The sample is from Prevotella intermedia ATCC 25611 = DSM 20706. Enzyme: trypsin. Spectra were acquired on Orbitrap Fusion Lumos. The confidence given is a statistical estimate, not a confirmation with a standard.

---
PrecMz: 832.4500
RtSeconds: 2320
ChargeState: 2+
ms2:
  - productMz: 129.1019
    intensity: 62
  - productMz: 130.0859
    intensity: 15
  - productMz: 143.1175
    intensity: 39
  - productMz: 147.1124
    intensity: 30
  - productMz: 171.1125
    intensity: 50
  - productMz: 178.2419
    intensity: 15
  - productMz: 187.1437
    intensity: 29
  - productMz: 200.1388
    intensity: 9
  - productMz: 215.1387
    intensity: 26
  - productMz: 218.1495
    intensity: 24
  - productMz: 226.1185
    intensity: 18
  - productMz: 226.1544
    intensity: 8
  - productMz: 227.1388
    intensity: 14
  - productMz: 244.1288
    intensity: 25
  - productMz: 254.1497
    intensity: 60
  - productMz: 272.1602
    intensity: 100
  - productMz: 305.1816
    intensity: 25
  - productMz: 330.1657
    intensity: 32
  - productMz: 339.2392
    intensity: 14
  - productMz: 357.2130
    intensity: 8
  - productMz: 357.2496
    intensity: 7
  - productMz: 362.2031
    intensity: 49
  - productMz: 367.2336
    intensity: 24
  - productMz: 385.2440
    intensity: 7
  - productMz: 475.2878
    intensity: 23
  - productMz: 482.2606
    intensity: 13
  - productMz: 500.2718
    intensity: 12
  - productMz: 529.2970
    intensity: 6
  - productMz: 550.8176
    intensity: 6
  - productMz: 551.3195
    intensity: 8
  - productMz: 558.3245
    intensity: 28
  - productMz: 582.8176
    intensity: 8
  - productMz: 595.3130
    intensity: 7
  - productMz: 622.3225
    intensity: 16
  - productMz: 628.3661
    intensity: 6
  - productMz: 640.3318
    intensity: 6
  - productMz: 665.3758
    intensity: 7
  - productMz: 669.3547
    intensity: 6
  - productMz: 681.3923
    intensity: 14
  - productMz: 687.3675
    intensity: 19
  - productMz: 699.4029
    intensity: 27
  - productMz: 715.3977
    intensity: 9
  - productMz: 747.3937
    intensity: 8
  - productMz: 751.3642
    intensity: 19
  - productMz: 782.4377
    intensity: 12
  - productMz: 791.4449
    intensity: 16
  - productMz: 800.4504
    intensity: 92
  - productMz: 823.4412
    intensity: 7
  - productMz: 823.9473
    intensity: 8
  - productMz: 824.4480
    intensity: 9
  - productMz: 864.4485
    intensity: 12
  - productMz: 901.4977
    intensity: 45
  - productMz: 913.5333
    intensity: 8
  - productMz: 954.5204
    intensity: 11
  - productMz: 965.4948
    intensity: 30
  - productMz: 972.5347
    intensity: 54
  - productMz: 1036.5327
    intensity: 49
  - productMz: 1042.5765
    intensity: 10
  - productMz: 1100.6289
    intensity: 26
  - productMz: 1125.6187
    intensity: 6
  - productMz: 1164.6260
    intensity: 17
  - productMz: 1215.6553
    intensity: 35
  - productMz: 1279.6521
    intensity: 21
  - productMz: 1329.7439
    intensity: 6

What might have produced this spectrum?
GLTLDKATLEM(ox)LGSAK
P(correct): 99%

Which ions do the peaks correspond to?
y1-H2O+ = 129.1019, y1-NH3+ = 130.0859, a2+ = 143.1175, y1+ = 147.1124, b2+ = 171.1125, internal LT-CO = 187.1437, y2-H2O+ = 200.1388, internal LT = 215.1387, y2+ = 218.1495, internal DK = 244.1288, b3-H2O+ = 254.1497, b3+ = 272.1602, y3+ = 305.1816, internal TLD = 330.1657, internal LDK = 357.2130, a4+ = 357.2496, y4+ = 362.2031, b4-H2O+ = 367.2336, b4+ = 385.2440, y5+ = 475.2878, b5-H2O+ = 482.2606, b5+ = 500.2718, y11-CH4SO++ = 550.8176, y11-CH4SO++ 13C = 551.3195, y6-CH4SO+ = 558.3245, y11++ = 582.8176, b11++ = 595.3130, y6+ = 622.3225, b6+ = 628.3661, y12++ = 640.3318, b7-H2O+ = 681.3923, y7-CH4SO+ = 687.3675, b7+ = 699.4029, y14-CH4SO++ = 715.3977, y14++ = 747.3937, y7+ = 751.3642, b8-H2O+ = 782.4377, b8+ = 800.4504, precursor-H2O++ = 823.4412, precursor-H2O++ 13C = 823.9473, precursor-H2O++ 13C2 = 824.4480, y8+ = 864.4485, y9-CH4SO+ = 901.4977, b9+ = 913.5333, y9+ = 965.4948, y10-CH4SO+ = 972.5347, y10+ = 1036.5327, b10+ = 1042.5765, y11-CH4SO+ = 1100.6289, b11-CH4SO+ = 1125.6187, y11+ = 1164.6260, y12-CH4SO+ = 1215.6553, y12+ = 1279.6521

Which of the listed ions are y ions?
y1, y2, y3, y4, y5, y6, y7, y8, y9, y10, y11, y12 and y14.

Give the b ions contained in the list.
b2, b3, b4, b5, b6, b7, b8, b9, b10 and b11.

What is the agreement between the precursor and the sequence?
Theory gives m/z 832.4504; the error is then -0.5 ppm.